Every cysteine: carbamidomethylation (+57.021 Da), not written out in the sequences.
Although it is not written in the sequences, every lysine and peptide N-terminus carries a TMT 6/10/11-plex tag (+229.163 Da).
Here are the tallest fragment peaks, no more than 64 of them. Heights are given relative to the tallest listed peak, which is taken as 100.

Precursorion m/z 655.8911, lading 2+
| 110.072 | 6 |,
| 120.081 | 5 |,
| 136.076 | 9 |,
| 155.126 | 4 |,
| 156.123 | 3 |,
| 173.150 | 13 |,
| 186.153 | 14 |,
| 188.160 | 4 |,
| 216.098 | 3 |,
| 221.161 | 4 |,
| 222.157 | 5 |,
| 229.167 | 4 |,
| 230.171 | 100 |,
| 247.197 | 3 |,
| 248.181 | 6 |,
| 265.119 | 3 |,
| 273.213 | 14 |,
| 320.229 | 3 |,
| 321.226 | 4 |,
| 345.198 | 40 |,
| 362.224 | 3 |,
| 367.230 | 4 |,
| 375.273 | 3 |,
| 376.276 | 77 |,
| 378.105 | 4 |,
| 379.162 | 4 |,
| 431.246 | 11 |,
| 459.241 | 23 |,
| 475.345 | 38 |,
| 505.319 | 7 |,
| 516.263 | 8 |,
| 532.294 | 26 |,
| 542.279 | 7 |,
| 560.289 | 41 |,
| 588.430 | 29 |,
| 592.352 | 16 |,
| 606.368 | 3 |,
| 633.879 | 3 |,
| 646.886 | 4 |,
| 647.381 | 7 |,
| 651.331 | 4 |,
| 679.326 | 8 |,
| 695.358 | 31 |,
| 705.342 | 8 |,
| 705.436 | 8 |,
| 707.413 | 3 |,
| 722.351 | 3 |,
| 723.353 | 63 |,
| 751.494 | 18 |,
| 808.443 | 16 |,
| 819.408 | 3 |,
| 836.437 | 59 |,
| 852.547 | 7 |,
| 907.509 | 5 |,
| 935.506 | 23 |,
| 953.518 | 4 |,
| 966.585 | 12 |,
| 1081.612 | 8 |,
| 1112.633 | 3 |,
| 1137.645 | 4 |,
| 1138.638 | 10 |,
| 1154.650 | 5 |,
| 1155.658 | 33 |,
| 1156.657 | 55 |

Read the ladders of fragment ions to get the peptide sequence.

Taking the precursor at m/z 655.8911 with its charge of 2+, we get a neutral mass of 1309.768 Da.

y ions, from the C-terminus, starting at water plus a proton (19.018):
y1 376.276: +357.258 = K(+229.16)
y2 475.345: +99.069 = V
y3 588.430: +113.085 = L/I
y4 751.494: +163.064 = Y
y5 852.547: +101.053 = T
y6 966.585: +114.038 = N
MH+ - last y ion: 344.19 = tentatively D, after taking off the terminal +229.16

In the b series, reading runs from the N-terminus and begins at a proton (1.007):
b1 345.198: +344.191 = tentatively D, after taking off the terminal +229.16
b2 459.241: +114.043 = N
b3 560.289: +101.048 = T
b4 723.353: +163.064 = Y
b5 836.437: +113.084 = L/I
b6 935.506: +99.069 = V
(MH+ - H2O) less the final b ion: 357.26 = K(+229.16)

What the steps support is [344.191 Da]NTYLVK; they leave the rest open. L = Leu or Ile.

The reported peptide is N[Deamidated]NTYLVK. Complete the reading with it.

Gap 344.191 -> [TMT6plex]-N[Deamidated] (344.190)
Total: 1309.765 Da calculated, 1309.768 Da from the precursor.

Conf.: 99%
Matched peaks:
y1 376.28
y2 475.35
y3 588.43
y4 751.49
y5 852.55
y6 966.59
b1 345.20
b2 459.24
b3 560.29
b4 723.35
b5 836.44
b6 935.51
b3-H2O 542.28
b4-H2O 705.34
b5-NH3 819.41
a2 431.25
a3 532.29
a4 695.36
a5 808.44
a6 907.51
precursor-H2O²⁺ 646.89
precursor-NH3²⁺ 647.38
internal NT 216.10
internal TY 265.12
internal NTY 379.16
Imm-Y 136.08
whole tag 230.17